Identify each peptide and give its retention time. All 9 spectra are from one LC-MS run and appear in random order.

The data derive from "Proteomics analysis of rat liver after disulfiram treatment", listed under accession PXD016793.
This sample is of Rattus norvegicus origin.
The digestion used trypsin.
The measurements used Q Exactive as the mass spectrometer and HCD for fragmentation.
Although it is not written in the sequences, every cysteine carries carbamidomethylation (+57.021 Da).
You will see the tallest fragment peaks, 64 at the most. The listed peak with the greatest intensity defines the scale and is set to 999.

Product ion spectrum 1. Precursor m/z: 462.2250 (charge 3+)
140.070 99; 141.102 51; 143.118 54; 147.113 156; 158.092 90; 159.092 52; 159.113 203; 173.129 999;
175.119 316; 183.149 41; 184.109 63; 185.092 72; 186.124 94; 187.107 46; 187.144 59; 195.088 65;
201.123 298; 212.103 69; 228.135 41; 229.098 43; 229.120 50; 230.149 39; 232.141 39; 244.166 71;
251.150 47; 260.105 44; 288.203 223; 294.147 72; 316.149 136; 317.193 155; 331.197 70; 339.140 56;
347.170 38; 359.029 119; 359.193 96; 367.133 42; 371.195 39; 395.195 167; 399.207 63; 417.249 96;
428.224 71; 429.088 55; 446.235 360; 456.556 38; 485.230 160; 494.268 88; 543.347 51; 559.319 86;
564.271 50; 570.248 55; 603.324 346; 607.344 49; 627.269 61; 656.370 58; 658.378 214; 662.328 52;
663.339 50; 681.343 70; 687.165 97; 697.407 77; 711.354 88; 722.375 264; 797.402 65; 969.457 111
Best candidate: QTSVGDGHWELR [0.99]
Ion assignments: y4 (603.324), y1 (175.119), y5-H2O (722.375), y2 (288.203), y8^2+ (485.230), y8 (969.457), y3 (417.249), y1-NH3 (158.092), b2-H2O (212.103), y6 (797.402), y6^2+ (399.207), b7-H2O (627.269), b6-H2O (570.248), imm(W) (159.092), internal-GDGH (367.133), p-NH3^3+ (456.556)
Retention time: 64.1 min

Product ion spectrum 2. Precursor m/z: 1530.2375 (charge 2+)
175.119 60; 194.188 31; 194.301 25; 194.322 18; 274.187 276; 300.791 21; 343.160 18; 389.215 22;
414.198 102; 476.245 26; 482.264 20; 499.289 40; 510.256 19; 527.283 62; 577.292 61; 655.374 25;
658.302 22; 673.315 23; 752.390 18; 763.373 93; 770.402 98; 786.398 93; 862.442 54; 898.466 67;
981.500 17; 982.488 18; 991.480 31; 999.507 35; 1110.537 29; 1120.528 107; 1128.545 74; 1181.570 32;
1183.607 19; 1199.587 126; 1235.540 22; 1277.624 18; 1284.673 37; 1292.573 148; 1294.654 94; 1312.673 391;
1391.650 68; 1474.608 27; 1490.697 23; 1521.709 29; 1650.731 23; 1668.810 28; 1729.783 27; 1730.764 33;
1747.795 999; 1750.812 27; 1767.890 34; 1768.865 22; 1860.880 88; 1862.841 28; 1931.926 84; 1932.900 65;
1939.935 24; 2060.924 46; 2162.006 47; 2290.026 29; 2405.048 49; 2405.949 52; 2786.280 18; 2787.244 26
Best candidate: ALNDLKDQTEAIPCVVGDEEVWTSDVR [0.99]
Ion assignments: y15 (1747.795), b12 (1312.673), y2 (274.187), y11 (1292.573), b11 (1199.587), y9 (1120.528), b4 (414.198), b7 (770.402), b12-H2O (1294.654), y6 (763.373), y16 (1860.880), y17 (1931.926), b10 (1128.545), y12 (1391.650), b8 (898.466), b5 (527.283), y5 (577.292), y1 (175.119), y7 (862.442), y19 (2162.006), y18 (2060.924), a5 (499.289), a12 (1284.673), b9 (999.507), b16 (1767.890), y15-NH3 (1730.764), b11-H2O (1181.570), y8 (991.480), y20 (2290.026), b10-H2O (1110.537), p-NH3^2+ (1521.709), b15 (1668.810), y15-H2O (1729.783), y4 (476.245), b6 (655.374), b18 (1939.935), y13 (1490.697), y14 (1650.731), y10 (1235.540), y3 (389.215), b5-NH3 (510.256), b7-H2O (752.390), b9-NH3 (982.488), b25 (2786.280), internal-LND (343.160), b9-H2O (981.500)
Retention time: 125.5 min

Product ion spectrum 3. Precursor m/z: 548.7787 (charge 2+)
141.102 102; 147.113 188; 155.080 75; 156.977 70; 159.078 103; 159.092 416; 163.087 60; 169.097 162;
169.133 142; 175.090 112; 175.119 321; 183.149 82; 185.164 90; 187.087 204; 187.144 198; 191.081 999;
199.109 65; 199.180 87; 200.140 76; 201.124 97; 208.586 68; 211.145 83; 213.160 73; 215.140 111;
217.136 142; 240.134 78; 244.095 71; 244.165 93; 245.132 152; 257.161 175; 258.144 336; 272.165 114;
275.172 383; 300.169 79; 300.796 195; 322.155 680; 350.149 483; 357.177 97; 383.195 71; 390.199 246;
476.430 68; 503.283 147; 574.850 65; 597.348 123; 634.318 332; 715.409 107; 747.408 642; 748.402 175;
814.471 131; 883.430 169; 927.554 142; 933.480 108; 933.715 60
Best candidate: YWLMLDQK [0.99]
Ion assignments: a2 (322.155), y6 (747.408), b2 (350.149), imm(W) (159.092), y2 (275.172), y2-NH3 (258.144), y5 (634.318), y3 (390.199), y1 (147.113), y2-H2O (257.161), internal-LM (245.132), y4 (503.283), internal-LM-CO (217.136), y7 (933.480), internal-LDQ (357.177), internal-WL (300.169)
Retention time: 106.4 min

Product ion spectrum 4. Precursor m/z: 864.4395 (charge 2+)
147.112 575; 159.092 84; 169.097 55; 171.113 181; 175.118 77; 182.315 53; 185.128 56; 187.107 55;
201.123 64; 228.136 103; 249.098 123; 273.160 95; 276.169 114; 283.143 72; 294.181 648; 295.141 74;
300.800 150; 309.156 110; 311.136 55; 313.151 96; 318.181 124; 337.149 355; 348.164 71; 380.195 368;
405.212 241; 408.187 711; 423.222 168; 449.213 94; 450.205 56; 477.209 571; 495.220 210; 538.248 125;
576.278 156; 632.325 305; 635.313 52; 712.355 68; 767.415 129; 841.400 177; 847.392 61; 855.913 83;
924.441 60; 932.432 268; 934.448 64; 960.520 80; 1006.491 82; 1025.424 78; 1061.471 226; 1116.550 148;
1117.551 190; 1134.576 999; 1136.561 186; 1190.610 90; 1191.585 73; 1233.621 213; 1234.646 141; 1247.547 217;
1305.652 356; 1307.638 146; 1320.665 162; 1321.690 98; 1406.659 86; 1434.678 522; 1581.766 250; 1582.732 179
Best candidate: [Gln->pyro-Glu]-QAGPASVPLRTEDEFK [0.90]
Ion assignments: y9 (1134.576), b5 (408.187), y2 (294.181), y1 (147.112), b6-H2O (477.209), b14 (1434.678), b13 (1305.652), b4 (337.149), b15 (1581.766), y3-H2O (405.212), b6 (495.220), y9-NH3 (1117.551), y3 (423.222), y11 (1320.665), b7-H2O (576.278), y9-H2O (1116.550), y4 (538.248), y2-H2O (276.169), a4 (309.156), internal-GPAS (313.151), b12 (1190.610), p-NH3^2+ (855.913), b10 (960.520), internal-PLRTED (712.355), y7 (924.441), internal-PA (169.097), internal-SV (187.107)
Retention time: 94.4 min

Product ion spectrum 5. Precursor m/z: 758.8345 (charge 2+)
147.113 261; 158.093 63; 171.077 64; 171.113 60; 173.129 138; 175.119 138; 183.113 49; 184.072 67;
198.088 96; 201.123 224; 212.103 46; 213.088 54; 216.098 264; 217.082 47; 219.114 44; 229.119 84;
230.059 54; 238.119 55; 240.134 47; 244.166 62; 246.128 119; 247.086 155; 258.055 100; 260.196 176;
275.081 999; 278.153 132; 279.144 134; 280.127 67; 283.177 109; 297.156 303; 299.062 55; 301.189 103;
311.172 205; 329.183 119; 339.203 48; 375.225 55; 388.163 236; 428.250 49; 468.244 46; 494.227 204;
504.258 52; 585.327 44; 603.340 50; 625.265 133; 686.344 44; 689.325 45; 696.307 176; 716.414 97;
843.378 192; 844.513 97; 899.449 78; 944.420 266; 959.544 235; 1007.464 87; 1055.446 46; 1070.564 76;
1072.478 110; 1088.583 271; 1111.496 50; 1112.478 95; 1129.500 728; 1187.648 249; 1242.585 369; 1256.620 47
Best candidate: NCIGQTFAMSEMK [0.99]
Ion assignments: b2 (275.081), y10 (1129.500), y11 (1242.585), y8 (944.420), y1 (147.113), b3 (388.163), y4 (494.227), y7 (843.378), y6 (696.307), a2 (247.086), y5 (625.265), y2 (278.153), y9 (1072.478), b2-NH3 (258.055), y10-NH3 (1112.478), internal-IG (171.113), y10-H2O (1111.496), internal-SE (217.082), y9-NH3 (1055.446), internal-FA (219.114)
Retention time: 89.4 min

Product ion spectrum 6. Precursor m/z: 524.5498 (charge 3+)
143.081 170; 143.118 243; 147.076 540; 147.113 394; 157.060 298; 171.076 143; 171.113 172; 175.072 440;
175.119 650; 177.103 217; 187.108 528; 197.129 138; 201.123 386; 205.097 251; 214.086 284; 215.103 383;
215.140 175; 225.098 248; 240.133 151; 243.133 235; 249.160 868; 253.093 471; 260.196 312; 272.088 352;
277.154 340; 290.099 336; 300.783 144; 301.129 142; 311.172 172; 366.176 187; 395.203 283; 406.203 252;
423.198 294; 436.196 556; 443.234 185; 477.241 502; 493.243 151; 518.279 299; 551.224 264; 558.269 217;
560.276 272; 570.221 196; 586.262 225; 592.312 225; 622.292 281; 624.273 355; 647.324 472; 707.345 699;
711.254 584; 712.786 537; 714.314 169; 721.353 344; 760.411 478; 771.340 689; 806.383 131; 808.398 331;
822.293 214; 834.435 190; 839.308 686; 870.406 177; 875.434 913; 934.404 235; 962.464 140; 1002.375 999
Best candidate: FGLDHYQCDCTR [0.99]
Ion assignments: y7 (1002.375), y6 (839.308), y1 (175.119), y5 (711.254), y3 (436.196), y11^2+ (712.786), internal-GLDH (423.198), y4 (551.224), b2 (205.097), a2 (177.103), y6-NH3 (822.293), y8^2+ (570.221), internal-LDH (366.176)
Likely interfering peptide: SSDLEEELK (2+, m/z 525.25): y1 (147.113), b2 (175.072), y2 (260.196), b3 (290.099), y4 (518.279), y5 (647.324), y6 (760.411), y7 (875.434), y8 (962.464)
Retention time: 58.4 min

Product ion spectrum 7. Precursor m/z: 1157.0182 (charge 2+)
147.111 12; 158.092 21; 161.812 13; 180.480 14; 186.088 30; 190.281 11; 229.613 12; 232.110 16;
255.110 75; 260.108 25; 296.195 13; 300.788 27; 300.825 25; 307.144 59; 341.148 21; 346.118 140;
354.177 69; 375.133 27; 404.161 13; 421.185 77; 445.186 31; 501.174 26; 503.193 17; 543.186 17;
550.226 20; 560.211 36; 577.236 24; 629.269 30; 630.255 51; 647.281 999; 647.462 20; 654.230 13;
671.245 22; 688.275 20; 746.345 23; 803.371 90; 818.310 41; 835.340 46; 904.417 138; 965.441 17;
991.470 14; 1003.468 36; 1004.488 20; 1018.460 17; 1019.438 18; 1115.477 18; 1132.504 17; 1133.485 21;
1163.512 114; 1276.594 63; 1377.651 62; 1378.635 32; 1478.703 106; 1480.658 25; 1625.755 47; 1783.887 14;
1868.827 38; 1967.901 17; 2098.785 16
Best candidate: NACVDQFTTLCVTGVPENCK [0.99]
Ion assignments: y5 (647.281), b3 (346.118), y8 (904.417), y10 (1163.512), y13 (1478.703), y7 (803.371), y3 (421.185), y11 (1276.594), y12 (1377.651), y2 (307.144), y5-NH3 (630.255), y14 (1625.755), b7 (835.340), b7-NH3 (818.310), y16 (1868.827), b5 (560.211), y9 (1003.468), b4 (445.186), b2 (186.088), y5-H2O (629.269), internal-CVD (375.133), internal-PENC (501.174), y6 (746.345), b6-NH3 (671.245), b10-NH3 (1133.485), a2 (158.092), y4 (550.226), b6 (688.275), b9-H2O (1019.438), internal-CVDQ (503.193), b10-H2O (1132.504), y17 (1967.901), b5-NH3 (543.186), y3-NH3 (404.161), y1 (147.111)
Retention time: 107.3 min

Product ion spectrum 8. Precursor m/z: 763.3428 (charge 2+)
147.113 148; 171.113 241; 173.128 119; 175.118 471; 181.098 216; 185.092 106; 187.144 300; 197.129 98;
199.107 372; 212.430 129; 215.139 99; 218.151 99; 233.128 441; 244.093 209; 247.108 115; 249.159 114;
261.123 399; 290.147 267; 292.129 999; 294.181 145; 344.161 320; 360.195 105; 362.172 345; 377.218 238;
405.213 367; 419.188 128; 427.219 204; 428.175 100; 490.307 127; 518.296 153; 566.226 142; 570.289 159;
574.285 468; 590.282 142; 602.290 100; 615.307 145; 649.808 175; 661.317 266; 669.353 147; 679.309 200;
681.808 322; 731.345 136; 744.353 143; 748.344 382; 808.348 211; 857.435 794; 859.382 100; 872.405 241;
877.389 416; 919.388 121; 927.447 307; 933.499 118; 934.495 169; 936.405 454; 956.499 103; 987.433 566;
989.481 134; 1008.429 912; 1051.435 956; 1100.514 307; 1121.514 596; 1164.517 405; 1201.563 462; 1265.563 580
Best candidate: YPTIDQELM[Oxidation]EDR [0.99]
Ion assignments: y8 (1051.435), y10 (1265.563), y8-CH4SO (987.433), y1 (175.118), y10-CH4SO (1201.563), y7 (936.405), a2 (233.128), y9 (1164.517), b2 (261.123), b3 (362.172), y11^2+ (681.808), b3-H2O (344.161), y9-CH4SO (1100.514), y2 (290.147), y7-CH4SO (872.405), y6 (808.348), internal-PTID (427.219), y5 (679.309), y5-CH4SO (615.307), y6-CH4SO (744.353), y4 (566.226), b5 (590.282), p-CH4SO^2+ (731.345), y3 (419.188), y7-NH3 (919.388)
Retention time: 82.9 min

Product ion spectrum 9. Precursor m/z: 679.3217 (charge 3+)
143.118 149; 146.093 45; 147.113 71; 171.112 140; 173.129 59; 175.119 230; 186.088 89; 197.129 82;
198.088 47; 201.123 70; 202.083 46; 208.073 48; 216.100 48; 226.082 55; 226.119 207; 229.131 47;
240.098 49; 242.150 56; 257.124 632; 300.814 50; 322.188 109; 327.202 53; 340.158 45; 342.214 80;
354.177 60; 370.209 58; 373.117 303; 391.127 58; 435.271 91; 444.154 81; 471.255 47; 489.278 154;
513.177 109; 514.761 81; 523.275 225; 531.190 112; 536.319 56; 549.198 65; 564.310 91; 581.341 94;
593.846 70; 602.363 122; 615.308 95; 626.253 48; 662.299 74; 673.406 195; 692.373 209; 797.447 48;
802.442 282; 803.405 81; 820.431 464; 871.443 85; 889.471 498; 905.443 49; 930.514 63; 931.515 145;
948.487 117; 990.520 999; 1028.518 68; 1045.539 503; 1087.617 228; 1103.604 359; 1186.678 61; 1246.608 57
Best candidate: ENM[Oxidation]ASLQSNPQQQELFR [0.99]
Ion assignments: y8 (1045.539), y6 (820.431), b3-H2O (373.117), y1 (175.119), y8^2+ (523.275), y5 (692.373), y7 (948.487), b5-H2O (531.190), y2 (322.188), y4 (564.310), y3 (435.271), y6-NH3 (803.405), b4-H2O (444.154), y8-NH3^2+ (514.761), y8-NH3 (1028.518), b5 (549.198), internal-PQQ (354.177), b3 (391.127), y10 (1246.608), b2-H2O (226.082), a2 (216.100)
Retention time: 79.9 min